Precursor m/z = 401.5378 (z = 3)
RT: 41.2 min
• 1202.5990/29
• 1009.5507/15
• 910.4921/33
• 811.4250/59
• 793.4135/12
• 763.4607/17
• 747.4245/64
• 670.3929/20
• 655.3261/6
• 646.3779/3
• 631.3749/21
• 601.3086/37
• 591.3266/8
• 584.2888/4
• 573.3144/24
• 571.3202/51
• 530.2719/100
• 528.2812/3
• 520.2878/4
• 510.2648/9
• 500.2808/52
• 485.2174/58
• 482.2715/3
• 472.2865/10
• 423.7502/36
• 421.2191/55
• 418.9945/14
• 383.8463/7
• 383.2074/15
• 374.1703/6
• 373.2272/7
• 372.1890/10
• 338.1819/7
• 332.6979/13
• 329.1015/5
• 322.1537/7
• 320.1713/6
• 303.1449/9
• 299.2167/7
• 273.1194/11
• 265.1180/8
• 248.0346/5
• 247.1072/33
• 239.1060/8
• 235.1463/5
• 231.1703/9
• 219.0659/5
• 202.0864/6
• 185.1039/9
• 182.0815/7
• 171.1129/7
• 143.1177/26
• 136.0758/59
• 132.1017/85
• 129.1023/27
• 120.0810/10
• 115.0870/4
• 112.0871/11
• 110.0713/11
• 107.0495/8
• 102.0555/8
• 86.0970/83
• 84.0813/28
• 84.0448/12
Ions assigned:
322.1537 y2
485.2174 y3
584.2888 y4
655.3261 y5
811.4250 y6
910.4921 y7
421.2191 y3-CH4SO
520.2878 y4-CH4SO
591.3266 y5-CH4SO
747.4245 y6-CH4SO
374.1703 b3-H2O
530.2719 b4-H2O
601.3086 b5-H2O
102.0555 a1
265.1180 a2
1202.5990 precursor
84.0448 imm. E-H2O
112.0871 imm. R-NH3
136.0758 imm. Y
Peptide: EYVRAVYRM[Oxidation] [0.99]
PTMs: oxidation on M9; Mass error: +0.2 ppm; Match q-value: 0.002; Source protein: Cytochrome P450 4V2 (CYP4V2, Q6ZWL3); Residues whose order the peaks leave open: E1-Y2, R8-M9

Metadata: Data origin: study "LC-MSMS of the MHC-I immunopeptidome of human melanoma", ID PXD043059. This one is from Homo sapiens. The sample: extract: MHC class I immunoprecipitated peptides. No protease step here; the peptides were measured undigested. Note that the instrument was orbitrap.